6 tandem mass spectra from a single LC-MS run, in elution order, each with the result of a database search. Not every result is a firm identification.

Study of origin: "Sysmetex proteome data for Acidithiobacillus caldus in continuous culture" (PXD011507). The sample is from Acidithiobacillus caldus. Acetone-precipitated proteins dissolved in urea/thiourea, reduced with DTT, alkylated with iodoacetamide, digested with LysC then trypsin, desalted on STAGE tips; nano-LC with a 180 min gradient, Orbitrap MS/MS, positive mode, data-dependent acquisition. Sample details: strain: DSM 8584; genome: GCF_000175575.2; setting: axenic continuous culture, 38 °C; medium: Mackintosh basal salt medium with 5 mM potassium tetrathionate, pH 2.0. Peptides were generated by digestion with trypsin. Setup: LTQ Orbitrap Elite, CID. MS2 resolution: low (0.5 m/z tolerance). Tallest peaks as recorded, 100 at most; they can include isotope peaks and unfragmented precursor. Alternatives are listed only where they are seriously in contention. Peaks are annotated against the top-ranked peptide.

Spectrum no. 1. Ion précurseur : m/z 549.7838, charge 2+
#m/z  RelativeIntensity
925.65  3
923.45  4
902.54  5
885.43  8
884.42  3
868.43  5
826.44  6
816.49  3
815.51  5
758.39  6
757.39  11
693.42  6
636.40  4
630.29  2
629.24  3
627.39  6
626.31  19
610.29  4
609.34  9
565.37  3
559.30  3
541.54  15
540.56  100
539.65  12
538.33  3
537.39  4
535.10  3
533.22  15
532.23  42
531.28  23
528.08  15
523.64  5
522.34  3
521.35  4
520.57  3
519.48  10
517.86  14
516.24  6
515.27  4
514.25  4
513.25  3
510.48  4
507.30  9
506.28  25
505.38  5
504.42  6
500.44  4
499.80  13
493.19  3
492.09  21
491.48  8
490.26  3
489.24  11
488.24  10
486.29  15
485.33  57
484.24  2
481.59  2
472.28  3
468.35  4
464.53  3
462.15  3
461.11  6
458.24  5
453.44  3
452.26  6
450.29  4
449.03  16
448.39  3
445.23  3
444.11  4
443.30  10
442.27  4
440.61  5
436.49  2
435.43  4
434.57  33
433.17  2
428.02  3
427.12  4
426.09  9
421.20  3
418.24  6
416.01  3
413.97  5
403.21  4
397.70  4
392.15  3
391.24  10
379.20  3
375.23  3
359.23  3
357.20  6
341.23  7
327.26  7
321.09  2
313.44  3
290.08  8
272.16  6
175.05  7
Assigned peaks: y1 at 175.05, b3 at 341.23, y3 at 418.24, y7(2+) at 443.30, y4 at 489.24, y4 13C at 490.26, y8(2+) at 499.80, precursor-H2O(2+) at 540.56, b5 at 609.34, b5 13C at 610.29, y5 at 626.31, y5 13C at 627.39, y6 at 757.39, y6 13C at 758.39, y7 at 885.43, b8 at 923.45
Leading candidate: VLQMHANER isolated at M+1
Estimated confidence: 0.99
Next best: none
PTMs: none

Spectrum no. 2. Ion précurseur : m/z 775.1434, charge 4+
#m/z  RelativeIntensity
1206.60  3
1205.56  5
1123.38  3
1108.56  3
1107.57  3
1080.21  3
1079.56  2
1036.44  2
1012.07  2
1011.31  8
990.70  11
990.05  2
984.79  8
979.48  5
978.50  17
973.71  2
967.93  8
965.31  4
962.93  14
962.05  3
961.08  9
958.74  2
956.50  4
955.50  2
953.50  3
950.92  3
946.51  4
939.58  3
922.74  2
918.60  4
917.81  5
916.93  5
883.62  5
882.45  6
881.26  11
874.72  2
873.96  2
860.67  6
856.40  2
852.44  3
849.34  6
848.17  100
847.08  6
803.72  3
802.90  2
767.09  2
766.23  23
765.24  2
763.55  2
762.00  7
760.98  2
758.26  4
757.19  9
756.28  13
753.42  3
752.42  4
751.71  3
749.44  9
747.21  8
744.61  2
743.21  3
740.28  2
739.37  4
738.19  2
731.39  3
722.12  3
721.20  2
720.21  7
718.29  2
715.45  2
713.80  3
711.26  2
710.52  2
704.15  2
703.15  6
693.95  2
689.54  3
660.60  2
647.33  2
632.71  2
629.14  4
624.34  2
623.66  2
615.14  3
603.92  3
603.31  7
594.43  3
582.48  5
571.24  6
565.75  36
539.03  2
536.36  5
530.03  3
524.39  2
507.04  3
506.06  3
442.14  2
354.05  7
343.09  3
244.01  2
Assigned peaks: b7 at 739.37, b7 13C at 740.28, y21(3+) at 749.44, y7 at 752.42, b8 at 852.44, y8 at 881.26, b9 at 939.58, y18(2+) at 967.93, y19(2+) at 1011.31, y20(2+) at 1079.56, y11 at 1205.56, y11 13C at 1206.60
Leading candidate: KAQEPANLSHSTIDAEAKPVKESESVHHG isolated at M+1
Estimated confidence: 0.99
Next best: none
PTMs: none

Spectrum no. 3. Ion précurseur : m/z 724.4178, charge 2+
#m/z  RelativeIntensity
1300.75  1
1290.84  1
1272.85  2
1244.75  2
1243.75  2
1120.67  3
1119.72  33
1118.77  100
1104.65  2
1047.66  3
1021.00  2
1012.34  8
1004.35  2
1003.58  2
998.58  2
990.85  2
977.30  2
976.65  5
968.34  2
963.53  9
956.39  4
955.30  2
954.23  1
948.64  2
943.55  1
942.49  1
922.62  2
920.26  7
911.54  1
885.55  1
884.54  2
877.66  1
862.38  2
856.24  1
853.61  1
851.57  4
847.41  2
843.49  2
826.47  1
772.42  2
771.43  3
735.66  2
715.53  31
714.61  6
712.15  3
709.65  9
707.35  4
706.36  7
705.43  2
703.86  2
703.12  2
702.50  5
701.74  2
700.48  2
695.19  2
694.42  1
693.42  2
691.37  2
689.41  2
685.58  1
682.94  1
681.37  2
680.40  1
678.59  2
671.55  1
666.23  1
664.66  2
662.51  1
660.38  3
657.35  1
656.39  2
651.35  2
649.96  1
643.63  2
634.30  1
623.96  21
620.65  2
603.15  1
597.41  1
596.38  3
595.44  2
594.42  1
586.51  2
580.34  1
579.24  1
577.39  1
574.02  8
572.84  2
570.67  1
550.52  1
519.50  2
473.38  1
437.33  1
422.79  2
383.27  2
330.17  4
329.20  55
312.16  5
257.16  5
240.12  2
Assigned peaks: b3-NH3 at 312.16, b3 at 329.20, b6 at 596.38, b6 13C at 597.41, b7 at 693.42, b7 13C at 694.42, y9 at 851.57, b10 at 948.64, b11 at 1047.66, b12 at 1104.65, y12 at 1118.77, y12 13C at 1119.72
Leading candidate: RGDPVAPIAAVGPAR isolated at M+1
Estimated confidence: 0.50
Next best: RGDPVAPLAAVGPAR isolated at M+1, probability 0.50

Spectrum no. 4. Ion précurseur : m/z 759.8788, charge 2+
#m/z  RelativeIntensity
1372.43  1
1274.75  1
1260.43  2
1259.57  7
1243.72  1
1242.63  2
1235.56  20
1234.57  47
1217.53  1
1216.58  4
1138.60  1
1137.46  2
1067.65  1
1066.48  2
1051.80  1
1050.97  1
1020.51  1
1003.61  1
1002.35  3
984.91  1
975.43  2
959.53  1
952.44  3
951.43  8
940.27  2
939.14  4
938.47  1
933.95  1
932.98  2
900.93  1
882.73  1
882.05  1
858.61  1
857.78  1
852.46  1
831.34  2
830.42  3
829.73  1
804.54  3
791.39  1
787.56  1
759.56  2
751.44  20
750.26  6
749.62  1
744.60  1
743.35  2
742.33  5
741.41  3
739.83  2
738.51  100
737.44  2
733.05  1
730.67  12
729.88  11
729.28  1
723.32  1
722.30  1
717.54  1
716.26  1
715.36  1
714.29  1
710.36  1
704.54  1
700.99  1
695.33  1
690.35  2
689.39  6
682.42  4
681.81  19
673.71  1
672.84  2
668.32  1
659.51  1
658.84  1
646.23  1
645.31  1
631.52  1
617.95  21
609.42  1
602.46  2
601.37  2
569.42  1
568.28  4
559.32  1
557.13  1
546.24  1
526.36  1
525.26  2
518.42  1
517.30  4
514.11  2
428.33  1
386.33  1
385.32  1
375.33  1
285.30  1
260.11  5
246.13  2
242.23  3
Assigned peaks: y2-H2O at 242.23, y2 at 260.11, y5 at 517.30, y5 13C at 518.42, b5 at 568.28, b5 13C at 569.42, y12(2+) at 617.95, y13-H2O(2+) at 672.84, y13(2+) at 681.81, y7 at 689.39, y7 13C at 690.35, b7 at 830.42, y9 at 951.43, y9 13C at 952.44, b9 at 1002.35, y12-H2O at 1216.58, y12 at 1234.57, y12 13C at 1235.56, b12 at 1259.57, b12 13C at 1260.43
Leading candidate: (carb)-LKPADFDGDAADLK
Estimated confidence: 0.90
Next best: none
PTMs: carbamylation on the N-terminus

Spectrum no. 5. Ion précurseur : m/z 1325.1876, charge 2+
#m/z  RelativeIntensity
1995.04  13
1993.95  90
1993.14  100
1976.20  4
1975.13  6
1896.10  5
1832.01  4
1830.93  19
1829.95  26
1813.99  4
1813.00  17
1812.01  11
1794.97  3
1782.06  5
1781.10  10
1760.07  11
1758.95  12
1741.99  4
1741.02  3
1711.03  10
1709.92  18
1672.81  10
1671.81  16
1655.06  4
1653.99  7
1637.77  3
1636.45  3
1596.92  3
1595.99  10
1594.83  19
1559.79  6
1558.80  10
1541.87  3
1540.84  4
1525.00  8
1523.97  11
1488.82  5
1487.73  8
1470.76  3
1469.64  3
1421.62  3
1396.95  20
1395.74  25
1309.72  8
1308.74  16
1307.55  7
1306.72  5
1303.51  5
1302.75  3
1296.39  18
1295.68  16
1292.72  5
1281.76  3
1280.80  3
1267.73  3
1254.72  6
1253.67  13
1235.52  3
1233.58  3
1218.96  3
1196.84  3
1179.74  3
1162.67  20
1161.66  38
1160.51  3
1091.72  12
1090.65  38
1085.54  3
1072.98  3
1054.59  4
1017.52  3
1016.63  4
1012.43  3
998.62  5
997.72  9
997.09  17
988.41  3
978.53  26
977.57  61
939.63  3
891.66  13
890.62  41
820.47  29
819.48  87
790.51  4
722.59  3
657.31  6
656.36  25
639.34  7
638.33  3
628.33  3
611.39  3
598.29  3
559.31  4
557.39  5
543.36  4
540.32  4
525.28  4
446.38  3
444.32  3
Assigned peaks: y4 at 446.38, b5-H2O at 525.28, b5 at 543.36, y5 at 559.31, a6 at 628.33, b6-H2O at 638.33, b6-NH3 at 639.34, b6 at 656.36, b6 13C at 657.31, y7 at 819.48, y7 13C at 820.47, y8 at 890.62, y8 13C at 891.66, y9 at 977.57, y9 13C at 978.53, y19(2+) at 997.09, b10 at 1054.59, y10 at 1090.65, y10 13C at 1091.72, y11 at 1161.66, y11 13C at 1162.67, b12-H2O at 1235.52, b12 at 1253.67, b12 13C at 1254.72, y12 at 1308.74, y12 13C at 1309.72, y13 at 1395.74, b14-H2O at 1469.64, b14-NH3 at 1470.76, b14 at 1487.73, b14 13C at 1488.82, y14 at 1523.97, y14 13C at 1525.00, b15-H2O at 1540.84, b15 at 1558.80, b15 13C at 1559.79, y15 at 1594.83, y15 13C at 1595.99, b16 at 1671.81, b16 13C at 1672.81, y16 at 1709.92, y16 13C at 1711.03, b17-NH3 at 1741.99, b17 at 1758.95, b17 13C at 1760.07, y17 at 1781.10, y17 13C at 1782.06, b18-H2O at 1812.01, b18 at 1829.95, b18 13C at 1830.93, y18 at 1896.10, y19 at 1993.14, y19 13C at 1993.95
Leading candidate: LVDTNIPDADAQSFALSAPYLVTAR isolated at M+1
Estimated confidence: 0.99
Next best: none
PTMs: none

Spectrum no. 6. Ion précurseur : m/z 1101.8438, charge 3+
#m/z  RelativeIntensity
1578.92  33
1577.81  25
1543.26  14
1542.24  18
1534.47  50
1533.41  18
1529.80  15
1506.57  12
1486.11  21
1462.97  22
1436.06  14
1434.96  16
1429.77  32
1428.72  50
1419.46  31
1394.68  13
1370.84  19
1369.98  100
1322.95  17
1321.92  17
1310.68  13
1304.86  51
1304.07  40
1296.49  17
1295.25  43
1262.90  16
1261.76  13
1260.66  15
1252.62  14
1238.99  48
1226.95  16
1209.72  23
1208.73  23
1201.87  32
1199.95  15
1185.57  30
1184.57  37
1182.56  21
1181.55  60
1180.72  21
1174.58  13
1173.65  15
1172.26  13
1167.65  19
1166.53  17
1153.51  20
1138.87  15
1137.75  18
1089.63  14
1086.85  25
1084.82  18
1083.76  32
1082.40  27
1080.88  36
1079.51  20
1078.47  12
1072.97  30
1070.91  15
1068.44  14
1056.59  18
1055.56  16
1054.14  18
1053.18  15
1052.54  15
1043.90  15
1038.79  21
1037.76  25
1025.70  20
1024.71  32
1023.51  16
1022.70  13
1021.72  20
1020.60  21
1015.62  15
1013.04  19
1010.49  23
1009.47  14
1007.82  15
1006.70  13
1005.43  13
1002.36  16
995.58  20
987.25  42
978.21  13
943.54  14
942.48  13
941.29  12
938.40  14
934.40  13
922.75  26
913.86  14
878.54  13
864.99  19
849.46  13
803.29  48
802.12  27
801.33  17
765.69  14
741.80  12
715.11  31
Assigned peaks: y13(2+) at 715.11, y16(2+) at 864.99, y17(2+) at 922.75, b9 at 942.48, y18(2+) at 987.25, y9 at 1010.49, y19(2+) at 1052.54, b11-H2O at 1068.44, y10 at 1173.65, y10 13C at 1174.58, y22(2+) or b12-H2O at 1181.55, y23(2+) at 1238.99, y11 at 1260.66, y11 13C at 1261.76, y24(2+) at 1304.07, y25(2+) at 1369.98, y26(2+) at 1419.46, y13 at 1428.72, y13 13C at 1429.77, y27(2+) at 1462.97, y14 at 1529.80, b30(2+) at 1578.92
Leading candidate: SGFSSVMMDGSLMEDAKTPASYDYNVTVTAK isolated at M+1
Estimated confidence: 0.99
Next best: none
PTMs: none